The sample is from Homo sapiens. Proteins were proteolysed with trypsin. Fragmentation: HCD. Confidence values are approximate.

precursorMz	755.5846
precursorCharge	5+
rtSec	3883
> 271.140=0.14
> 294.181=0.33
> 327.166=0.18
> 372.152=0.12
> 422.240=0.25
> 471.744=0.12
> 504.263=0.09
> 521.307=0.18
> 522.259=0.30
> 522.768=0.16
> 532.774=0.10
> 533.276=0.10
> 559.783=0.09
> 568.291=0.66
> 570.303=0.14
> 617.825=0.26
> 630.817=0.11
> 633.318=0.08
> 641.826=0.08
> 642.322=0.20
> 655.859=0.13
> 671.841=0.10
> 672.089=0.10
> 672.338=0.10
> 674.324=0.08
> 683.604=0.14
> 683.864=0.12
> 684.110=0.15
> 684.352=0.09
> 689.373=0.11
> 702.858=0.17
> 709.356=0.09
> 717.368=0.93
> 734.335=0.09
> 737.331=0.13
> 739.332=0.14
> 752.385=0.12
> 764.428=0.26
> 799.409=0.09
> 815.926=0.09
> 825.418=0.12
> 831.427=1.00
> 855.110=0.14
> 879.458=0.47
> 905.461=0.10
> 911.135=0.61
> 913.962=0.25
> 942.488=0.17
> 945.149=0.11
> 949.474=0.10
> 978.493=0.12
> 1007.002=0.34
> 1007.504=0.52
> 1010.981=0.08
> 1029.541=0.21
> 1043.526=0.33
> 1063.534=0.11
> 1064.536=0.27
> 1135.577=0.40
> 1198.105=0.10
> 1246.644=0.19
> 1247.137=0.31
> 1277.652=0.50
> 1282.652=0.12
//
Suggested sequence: GRTPSAFPQTPAAPPATLGEGSADTEDRKLPAPGADVK
Match confidence: good, 90%
Modifications: none
Formula: C163H261N47O56
Calculated monoisotopic mass: 3772.9020 Da
Error: -4.1 ppm
Share of listed intensity explained: 48%
Protein match: Histone-lysine N-methyltransferase EHMT1 (EHMT1, Q9H9B1)
Residues: 162-199
Protein's organism: Homo sapiens
Measured neutral mass: 3772.887 Da
Residues whose order the peaks leave open: G1-A6, P8-Q9, P11-A12, P15-T17, G21-L30, P31-K38
Peaks accounted for:
* 327.166 = internal-PQT
* 471.744 = b9++
* 522.259 = b10++
* 570.303 = b6+
* 633.318 = b13-NH3++
* 641.826 = b13++
* 689.373 = y13-H2O++
* 709.356 = y21+++
* 717.368 = b7+
* 815.926 = b17-H2O++
* 831.427 = y25+++
* 855.110 = y26+++
* 905.461 = y18-NH3++
* 911.135 = y28+++
* 913.962 = y18++
* 942.488 = b9+
* 978.493 = y19++
* 1007.002 = y20++
* 1007.504 = b30+++
* 1043.526 = b10+
* 1063.534 = y21++
* 1198.105 = y24++
* 1246.644 = y25++
* 1247.137 = y25++ iso1
* 1282.652 = b13+